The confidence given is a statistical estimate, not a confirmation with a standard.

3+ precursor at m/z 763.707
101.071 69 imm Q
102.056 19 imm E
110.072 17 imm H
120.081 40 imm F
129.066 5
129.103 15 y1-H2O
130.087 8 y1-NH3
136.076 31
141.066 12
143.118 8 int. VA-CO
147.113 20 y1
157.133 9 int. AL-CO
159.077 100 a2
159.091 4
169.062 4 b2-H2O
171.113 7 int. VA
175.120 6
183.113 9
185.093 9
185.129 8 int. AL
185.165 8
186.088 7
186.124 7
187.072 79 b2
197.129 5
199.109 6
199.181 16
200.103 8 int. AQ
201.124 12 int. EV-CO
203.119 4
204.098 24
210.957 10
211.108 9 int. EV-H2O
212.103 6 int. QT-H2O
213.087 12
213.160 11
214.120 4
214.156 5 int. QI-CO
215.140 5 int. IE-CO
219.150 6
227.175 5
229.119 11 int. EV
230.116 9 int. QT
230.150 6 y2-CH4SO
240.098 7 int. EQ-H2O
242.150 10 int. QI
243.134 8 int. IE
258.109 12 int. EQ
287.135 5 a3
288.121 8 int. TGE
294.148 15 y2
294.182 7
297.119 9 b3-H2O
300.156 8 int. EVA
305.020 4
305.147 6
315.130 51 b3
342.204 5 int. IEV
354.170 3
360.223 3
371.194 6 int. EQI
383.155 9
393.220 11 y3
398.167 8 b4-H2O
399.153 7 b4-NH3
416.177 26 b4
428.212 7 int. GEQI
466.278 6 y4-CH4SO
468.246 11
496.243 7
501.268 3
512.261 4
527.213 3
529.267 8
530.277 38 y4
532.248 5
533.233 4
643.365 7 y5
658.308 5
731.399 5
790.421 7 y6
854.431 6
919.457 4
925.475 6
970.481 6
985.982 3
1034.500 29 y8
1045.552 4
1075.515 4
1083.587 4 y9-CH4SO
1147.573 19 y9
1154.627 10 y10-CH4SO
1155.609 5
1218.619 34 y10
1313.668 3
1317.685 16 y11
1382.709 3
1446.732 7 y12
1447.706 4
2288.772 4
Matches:
1. DAQTGEQIEVALDEFIHVM[Oxidation]K, 99%
PTMs: oxidation on M19 | Calculated mass: 2288.0995 Da | Bonds covered: 14 of 19 | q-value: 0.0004 | Protein match: Histidine--tRNA ligase (hisS, O32039) | Residues: 400-419 | Residues whose order the peaks leave open: D1-A2, G5-I8, D13-E14

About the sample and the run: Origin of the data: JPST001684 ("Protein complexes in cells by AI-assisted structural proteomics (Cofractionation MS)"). The sample was obtained from Bacillus subtilis subsp. subtilis str. 168. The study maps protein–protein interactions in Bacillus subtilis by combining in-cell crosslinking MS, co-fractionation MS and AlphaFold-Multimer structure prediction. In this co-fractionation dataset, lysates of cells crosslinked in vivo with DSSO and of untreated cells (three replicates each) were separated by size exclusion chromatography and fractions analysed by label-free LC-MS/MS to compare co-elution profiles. Proteins were proteolysed with trypsin. The mass spectrometer used for acquisition was Q Exactive.